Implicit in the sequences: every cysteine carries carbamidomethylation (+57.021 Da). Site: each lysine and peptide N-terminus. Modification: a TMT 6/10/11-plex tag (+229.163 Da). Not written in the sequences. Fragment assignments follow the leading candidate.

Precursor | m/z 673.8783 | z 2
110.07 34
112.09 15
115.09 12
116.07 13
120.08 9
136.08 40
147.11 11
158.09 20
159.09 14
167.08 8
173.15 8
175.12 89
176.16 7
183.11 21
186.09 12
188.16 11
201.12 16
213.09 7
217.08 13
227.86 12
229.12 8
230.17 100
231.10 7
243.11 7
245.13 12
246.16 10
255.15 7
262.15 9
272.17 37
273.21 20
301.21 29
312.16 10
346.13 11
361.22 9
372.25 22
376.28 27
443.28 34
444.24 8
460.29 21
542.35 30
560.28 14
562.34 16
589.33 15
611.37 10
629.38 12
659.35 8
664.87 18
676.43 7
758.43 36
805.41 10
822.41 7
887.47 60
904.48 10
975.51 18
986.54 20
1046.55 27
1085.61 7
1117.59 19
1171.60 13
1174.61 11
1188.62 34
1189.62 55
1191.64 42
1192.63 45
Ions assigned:
| m/z | ion |
|---|---|
| 175.12 | y1 +R |
| 262.15 | y2 +S |
| 361.22 | y3 +V |
| 460.29 | y4 +V |
| 589.33 | y5 +E |
| 805.41 | y7 +SE |
| 904.48 | y8 +V |
| 975.51 | y9 +A |
| 1046.55 | y10 +A |
| 301.21 | b1 +A |
| 372.25 | b2 +A |
| 443.28 | b3 +A |
| 542.35 | b4 +V |
| 629.38 | b5 +S |
| 758.43 | b6 +E |
| 887.47 | b7 +E |
| 986.54 | b8 +V |
| 1085.61 | b9 +V |
| 158.09 | y1-NH3 |
| 245.13 | y2-NH3 |
| 611.37 | b5-H2O |
| 273.21 | a1 |
| 664.87 | prec-H2O^2+ |
| 201.12 | internal EV-CO |
| 217.08 | internal SE |
| 229.12 | internal EV |
| 346.13 | internal SEE |
| 112.09 | imm(R-NH3) |
| 230.17 | whole tag |
Possible sequences:
1. AAAVSEEVVSR (confidence 99%)
Modified residues: only the fixed ones
Formula: C54[13C]4H100N15[15N]O20

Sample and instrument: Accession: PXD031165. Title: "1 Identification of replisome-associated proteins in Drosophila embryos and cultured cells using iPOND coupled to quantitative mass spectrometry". The material is from Drosophila melanogaster. Sample conditions: extract: iPOND streptavidin pull-down of EdU-labelled nascent chromatin; multiplexed conditions: EdU pulse and thymidine chase replicates. Digestion: trypsin. Fragmentation | HCD.